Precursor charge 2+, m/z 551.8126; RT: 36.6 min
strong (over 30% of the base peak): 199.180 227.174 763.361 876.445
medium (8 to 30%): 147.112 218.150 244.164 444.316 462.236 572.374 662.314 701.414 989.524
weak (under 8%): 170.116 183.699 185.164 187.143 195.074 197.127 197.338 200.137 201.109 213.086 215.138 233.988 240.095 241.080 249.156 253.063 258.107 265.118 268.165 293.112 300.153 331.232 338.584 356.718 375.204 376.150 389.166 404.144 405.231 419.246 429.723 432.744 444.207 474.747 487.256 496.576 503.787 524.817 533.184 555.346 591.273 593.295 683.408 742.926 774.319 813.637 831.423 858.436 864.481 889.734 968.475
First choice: LLLTAESMPK
Estimated confidence: 0.99
Close rivals: n/a
Calculated monoisotopic mass: 1101.6104 Da
Precursor mass error: +0.2 ppm
Intensity explained: 64%
Residues whose order the peaks leave open: none
Identified fragments: 147.112 -> y1, 187.143 -> int(LT-CO), 197.127 -> int(LT-H2O), 199.180 -> a2, 215.138 -> int(LT), 227.174 -> b2, 244.164 -> y2, 375.204 -> y3, 389.166 -> int(TAES), 429.723 -> y8-H2O^2+, 462.236 -> y4, 591.273 -> y5, 662.314 -> y6, 763.361 -> y7, 858.436 -> y8-H2O, 876.445 -> y8, 989.524 -> y9

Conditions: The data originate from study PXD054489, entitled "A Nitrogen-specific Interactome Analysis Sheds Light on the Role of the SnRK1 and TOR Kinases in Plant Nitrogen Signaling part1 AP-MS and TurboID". Species: Arabidopsis thaliana. Sample details: strain: PSB-D cell culture; material: cell suspension culture cells. Enzymatic digestion was performed using trypsin. The spectra were recorded on Q Exactive.